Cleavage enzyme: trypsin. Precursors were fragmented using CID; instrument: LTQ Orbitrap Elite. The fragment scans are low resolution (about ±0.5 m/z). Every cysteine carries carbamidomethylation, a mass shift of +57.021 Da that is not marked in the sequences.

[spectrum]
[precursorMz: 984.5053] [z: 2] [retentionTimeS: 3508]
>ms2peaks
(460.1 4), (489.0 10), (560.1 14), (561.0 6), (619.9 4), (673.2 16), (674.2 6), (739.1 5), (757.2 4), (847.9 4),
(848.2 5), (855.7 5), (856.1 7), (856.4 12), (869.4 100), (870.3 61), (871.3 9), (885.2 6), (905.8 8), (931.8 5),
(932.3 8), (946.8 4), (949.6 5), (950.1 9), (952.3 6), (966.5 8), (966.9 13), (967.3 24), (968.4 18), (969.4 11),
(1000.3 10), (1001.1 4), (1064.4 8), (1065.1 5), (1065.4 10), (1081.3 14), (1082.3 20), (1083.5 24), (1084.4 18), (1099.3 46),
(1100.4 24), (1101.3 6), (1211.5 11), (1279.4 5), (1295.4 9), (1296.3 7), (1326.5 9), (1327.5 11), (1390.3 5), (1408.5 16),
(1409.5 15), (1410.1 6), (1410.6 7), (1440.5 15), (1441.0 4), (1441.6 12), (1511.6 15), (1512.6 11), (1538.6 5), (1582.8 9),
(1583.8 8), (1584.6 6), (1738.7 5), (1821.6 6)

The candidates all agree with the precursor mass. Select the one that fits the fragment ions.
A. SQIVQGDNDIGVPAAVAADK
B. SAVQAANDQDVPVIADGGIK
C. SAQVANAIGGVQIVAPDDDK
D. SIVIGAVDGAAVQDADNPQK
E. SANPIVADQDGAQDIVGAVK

B, i.e. SAVQAANDQDVPVIADGGIK. Looking at matched b and y ions, we get 1 for A, 20 for B, 9 for C, 2 for D and 3 for E.

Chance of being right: 0.99
Explained peaks: y5 (489.0), y6 (560.1), y6 M+1 (561.0), y7 (673.2), y7 M+1 (674.2), b8-H2O (739.1), b8 (757.2), y17²⁺ (855.7), y9 (869.4), y9 M+1 (870.3), b9 (885.2), y19-H2O²⁺ (931.8), y10 (968.4), y10 M+1 (969.4), b10 (1000.3), y11-H2O (1065.4), b11-H2O (1081.3), b11-NH3 (1082.3), y11 (1083.5), y11 M+1 (1084.4), b11 (1099.3), b11 M+1 (1100.4), y12 (1211.5), b13 (1295.4), b13 M+1 (1296.3), y13 (1326.5), b14 (1408.5), b14 M+1 (1409.5), y14 (1440.5), y15 (1511.6), y15 M+1 (1512.6), y16 (1582.8), y16 M+1 (1583.8), b19 (1821.6)